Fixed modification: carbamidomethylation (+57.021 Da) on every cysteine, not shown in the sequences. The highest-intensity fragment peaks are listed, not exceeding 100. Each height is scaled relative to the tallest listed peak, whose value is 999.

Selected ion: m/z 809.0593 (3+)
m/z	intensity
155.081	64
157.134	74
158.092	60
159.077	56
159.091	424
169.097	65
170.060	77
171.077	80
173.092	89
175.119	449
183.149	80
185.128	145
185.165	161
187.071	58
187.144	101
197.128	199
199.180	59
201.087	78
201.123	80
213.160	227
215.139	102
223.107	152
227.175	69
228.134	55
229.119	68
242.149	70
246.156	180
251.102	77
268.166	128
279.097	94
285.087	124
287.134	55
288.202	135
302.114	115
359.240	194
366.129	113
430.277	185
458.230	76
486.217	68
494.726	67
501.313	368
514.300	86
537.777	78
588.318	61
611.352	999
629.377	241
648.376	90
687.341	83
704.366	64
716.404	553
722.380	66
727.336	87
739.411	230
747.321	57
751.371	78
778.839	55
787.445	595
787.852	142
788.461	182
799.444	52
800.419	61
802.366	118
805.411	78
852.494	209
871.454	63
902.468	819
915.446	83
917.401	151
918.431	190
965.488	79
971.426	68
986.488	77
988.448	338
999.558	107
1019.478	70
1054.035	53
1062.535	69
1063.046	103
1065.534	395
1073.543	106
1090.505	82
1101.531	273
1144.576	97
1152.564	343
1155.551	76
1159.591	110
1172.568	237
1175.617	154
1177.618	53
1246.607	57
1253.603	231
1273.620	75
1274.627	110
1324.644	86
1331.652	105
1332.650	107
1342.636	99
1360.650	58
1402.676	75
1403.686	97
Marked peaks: 175.119 y1, 246.156 y2, 359.240 y3, 430.277 y4, 501.313 y5, 629.377 y6, 716.404 y7, 787.445 y8, 902.468 y9, 1065.534 y10, 1152.564 y11, 1253.603 y12, 1324.644 y13, 1062.535 y21++, 302.114 b2, 917.401 b8, 988.448 b9, 494.726 b9++, 1101.531 b10, 1172.568 b11, 1273.620 b12, 1360.650 b13, 1090.505 b21++, 158.092 y1-NH3, 1054.035 y21-NH3++, 971.426 b9-NH3, 486.217 b9-NH3++, 1155.551 b11-NH3, 1342.636 b13-H2O, 1073.543 a10, 1144.576 a11, 1332.650 a13, 155.081 internal AT-H2O, 157.134 internal AL-CO, 159.077 internal SA, 173.092 internal AT, 185.128 internal AL, 187.071 internal DA, 201.087 internal AE, 223.107 internal SY-CO, 251.102 internal SY, 279.097 internal YD, 287.134 internal ASQ, 366.129 internal SYD, 159.091 W immonium, 1063.046 y21++ 13C
Candidate peptides:
* WDSATRAEALATSYDASQAALAR | 99%
Modifications: none
Chemical formula: C103H161N31O37
Matched intensity: 57%
Bond coverage: 16 of 22
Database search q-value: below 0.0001
From protein: TPR domain protein (SPO2072, Q5LRQ3)
Location: 79-101
Observed mass: 2424.156 Da
Order not fixed by the main ion series: W1-D2, S3-E8
Probably co-isolated: LTAGDCFIQPPEIR, charge 2, m/z 808.91; its peaks: 215.139 b2, 288.202 y2, 514.300 y4, 611.352 y5, 739.411 y6, 852.494 y7, 999.558 y8, 1159.591 y9, 1274.627 y10, 1402.676 y12

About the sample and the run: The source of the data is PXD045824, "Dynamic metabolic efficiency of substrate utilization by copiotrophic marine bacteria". Species listed for the study: Alteromonas macleodii and Ruegeria pomeroyi DSS-3. Conditions of this sample: strain: DSS-3; material: cells; medium: glucose + acetate. Enzyme: trypsin. The instrument was Orbitrap Fusion.